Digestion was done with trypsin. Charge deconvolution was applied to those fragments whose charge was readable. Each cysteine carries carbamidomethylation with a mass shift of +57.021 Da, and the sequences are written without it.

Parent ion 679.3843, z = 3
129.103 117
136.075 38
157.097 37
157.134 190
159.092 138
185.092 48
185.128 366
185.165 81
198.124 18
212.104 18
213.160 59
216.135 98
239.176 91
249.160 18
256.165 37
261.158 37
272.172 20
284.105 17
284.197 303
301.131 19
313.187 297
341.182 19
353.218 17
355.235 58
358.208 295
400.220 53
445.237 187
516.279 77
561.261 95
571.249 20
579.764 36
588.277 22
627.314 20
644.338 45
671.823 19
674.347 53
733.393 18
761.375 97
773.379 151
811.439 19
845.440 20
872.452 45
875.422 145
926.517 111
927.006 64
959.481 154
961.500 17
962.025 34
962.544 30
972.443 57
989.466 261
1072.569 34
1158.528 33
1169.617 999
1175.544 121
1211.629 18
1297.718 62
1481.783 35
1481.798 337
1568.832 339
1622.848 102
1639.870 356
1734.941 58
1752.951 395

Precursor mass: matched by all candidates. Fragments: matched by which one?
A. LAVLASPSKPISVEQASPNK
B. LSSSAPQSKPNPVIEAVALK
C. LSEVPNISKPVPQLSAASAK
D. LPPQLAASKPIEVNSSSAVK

A

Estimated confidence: 99%
Labelled peaks:
  129.103 y1-H2O
  157.097 internal SP-CO
  157.134 a2
  185.092 internal SP
  185.128 b2
  185.165 internal VL-CO
  198.124 internal SK-H2O
  212.104 internal PN
  213.160 internal VL
  216.135 internal SK
  261.158 y2
  284.197 b3
  313.187 internal PSK
  341.182 y3-NH3
  355.235 internal AVLA
  358.208 y3
  400.220 internal SPSK
  445.237 y4
  516.279 y5
  627.314 y6-NH3
  644.338 y6
  773.379 y7
  811.439 y16-H2O²⁺
  872.452 y8
  926.517 y18²⁺
  959.481 y9
  962.025 y19²⁺
  1072.569 y10
  1169.617 y11
  1297.718 y12
  1481.798 y14
  1568.832 y15
  1622.848 y16-NH3
  1639.870 y16
  1734.941 y17-H2O
  1752.951 y17